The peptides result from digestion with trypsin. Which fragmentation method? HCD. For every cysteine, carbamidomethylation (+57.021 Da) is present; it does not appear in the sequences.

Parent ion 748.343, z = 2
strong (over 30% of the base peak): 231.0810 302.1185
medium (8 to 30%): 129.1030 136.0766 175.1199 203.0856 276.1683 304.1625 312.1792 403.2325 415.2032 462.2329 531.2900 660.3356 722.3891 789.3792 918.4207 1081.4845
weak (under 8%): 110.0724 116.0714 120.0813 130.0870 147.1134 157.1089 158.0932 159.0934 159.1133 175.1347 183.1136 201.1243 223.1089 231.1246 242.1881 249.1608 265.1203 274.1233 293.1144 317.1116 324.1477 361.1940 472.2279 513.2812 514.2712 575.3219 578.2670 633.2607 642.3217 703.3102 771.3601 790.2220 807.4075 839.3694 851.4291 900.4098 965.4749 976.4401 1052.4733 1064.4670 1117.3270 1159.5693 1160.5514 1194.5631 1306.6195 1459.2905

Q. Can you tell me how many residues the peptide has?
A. Its length is 12 residues.

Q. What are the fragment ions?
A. 175.1199 (y_1 +R), 304.1625 (y_2 +E), 403.2325 (y_3 +V), 531.2900 (y_4 +Q), 660.3356 (y_5 +E), 789.3792 (y_6 +E), 918.4207 (y_7 +E), 1081.4845 (y_8 +Y), 1194.5631 (y_9 +L), 231.0810 (b_2 +(+42.01)-GM), 302.1185 (b_3 +A), 415.2032 (b_4 +L), 578.2670 (b_5 +Y), 157.1089 (y_1-H2O), 158.0932 (y_1-NH3), 513.2812 (y_4-H2O), 642.3217 (y_5-H2O), 771.3601 (y_6-H2O), 900.4098 (y_7-H2O), 1064.4670 (y_8-NH3), 203.0856 (a_2), 274.1233 (a_3), 265.1203 (int YE-CO), 293.1144 (int YE), 136.0766 (imm(Y))

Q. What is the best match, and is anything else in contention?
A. (+42.01)-GMALYEEEQVER [almost certain]

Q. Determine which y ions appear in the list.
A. y1, y2, y3, y4, y5, y6, y7, y8 and y9.

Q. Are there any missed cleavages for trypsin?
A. No missed cleavages.

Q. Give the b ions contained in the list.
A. b2, b3, b4 and b5.